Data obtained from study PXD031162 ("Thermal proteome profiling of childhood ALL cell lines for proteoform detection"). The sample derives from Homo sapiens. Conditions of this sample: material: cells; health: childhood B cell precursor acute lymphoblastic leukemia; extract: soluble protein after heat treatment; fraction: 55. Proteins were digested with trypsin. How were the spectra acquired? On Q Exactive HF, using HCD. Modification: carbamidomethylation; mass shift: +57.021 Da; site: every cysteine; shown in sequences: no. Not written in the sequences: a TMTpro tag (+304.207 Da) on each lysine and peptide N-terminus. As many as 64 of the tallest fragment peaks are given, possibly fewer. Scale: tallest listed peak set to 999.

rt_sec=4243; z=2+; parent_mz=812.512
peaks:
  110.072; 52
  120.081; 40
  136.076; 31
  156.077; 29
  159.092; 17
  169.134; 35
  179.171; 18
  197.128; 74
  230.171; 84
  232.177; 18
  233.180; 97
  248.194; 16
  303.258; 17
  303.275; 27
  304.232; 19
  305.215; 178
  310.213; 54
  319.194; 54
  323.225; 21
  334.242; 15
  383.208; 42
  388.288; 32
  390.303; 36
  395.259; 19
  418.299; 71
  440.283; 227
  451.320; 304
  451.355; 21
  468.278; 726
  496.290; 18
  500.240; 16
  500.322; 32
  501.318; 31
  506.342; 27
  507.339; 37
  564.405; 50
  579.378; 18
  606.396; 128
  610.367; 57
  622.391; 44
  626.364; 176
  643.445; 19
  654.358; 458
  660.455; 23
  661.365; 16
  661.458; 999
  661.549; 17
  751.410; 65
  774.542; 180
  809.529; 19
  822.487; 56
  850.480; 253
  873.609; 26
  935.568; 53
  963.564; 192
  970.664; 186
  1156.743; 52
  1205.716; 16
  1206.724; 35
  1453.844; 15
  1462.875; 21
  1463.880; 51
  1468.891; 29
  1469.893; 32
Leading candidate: YWPVIPLK [99%]
Modified residues: only the fixed ones
Elemental formula: C69[13C]14H128N12[15N]4O16
Monoisotopic mass: 1623.0045 Da
Explained intensity: 77%
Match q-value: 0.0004
Protein's organism: Homo sapiens
Observed mass: 1623.009 Da
Order not fixed by the main ion series: none
Peak assignments: Imm-Y at 136.076, Imm-W at 159.092, internal-PV-CO at 169.134, internal-PV at 197.128, intact tag at 305.215, internal-PVI at 310.213, internal-WPV at 383.208, a1 at 440.283, y1 at 451.320, b1 at 468.278, internal-WPVI at 496.290, y2 at 564.405, a2 at 626.364, y3-H2O at 643.445, b2 at 654.358, y3 at 661.458, b3 at 751.410, y4 at 774.542, a4 at 822.487, b4 at 850.480, y5 at 873.609, a5 at 935.568, b5 at 963.564, y6 at 970.664, y7 at 1156.743